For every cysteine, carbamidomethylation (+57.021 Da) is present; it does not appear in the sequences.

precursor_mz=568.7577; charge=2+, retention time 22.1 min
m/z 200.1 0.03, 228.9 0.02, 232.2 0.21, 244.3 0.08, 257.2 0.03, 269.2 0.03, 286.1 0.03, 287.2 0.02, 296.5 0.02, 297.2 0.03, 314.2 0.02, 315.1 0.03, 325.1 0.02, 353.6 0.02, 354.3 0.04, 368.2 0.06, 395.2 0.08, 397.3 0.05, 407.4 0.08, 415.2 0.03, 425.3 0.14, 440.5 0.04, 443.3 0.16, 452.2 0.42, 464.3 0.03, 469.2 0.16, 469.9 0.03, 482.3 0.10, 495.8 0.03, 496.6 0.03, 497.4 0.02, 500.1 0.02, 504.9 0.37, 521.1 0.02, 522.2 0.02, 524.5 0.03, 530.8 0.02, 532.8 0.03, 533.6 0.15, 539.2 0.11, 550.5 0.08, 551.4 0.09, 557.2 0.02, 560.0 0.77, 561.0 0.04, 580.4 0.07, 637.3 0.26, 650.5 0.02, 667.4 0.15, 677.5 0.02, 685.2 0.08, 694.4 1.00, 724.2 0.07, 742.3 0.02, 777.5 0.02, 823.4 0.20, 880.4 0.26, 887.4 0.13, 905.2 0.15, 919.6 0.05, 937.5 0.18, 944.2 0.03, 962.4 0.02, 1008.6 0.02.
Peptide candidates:
1. AGAGGEGGQGYGR (confidence 99%)
Formula: C45H69N17O18 | Theoretical neutral mass: 1135.5006 Da | Share of listed intensity explained: 83% | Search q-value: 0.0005 | Measured neutral mass: 1135.501 Da | Peptide ends: one end was not made by the enzyme | Stretches of unproven order: none
Ions assigned: 694.4 = y7 | 560.0 = parent-H2O^2 | 452.2 = y4 | 504.9 = y11^2 | 880.4 = y9 | 637.3 = y6 | 232.2 = y2 | 823.4 = y8 | 937.5 = y10 | 443.3 = b6 | 469.2 = y10^2 | 533.6 = y12^2 | 905.2 = b11 | 667.4 = b9-H2O | 425.3 = b6-H2O | 887.4 = b11-H2O | 539.2 = b8-H2O | 482.3 = b7-H2O | 395.2 = y3 | 685.2 = b9 | 580.4 = y5 | 724.2 = b10-H2O | 919.6 = y10-H2O | 257.2 = b4 | 415.2 = a6 | 286.1 = a5 | 200.1 = b3 | 314.2 = b5 | 557.2 = b8 | 742.3 = b10 | 962.4 = b12

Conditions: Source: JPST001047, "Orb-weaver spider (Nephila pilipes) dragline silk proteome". Taxon: Nephila pilipes. Recorded for this sample: material: dragline silk. The peptides come from proteins digested with trypsin. These spectra were measured on LTQ Orbitrap. Fragment m/z values are accurate only to about 0.5.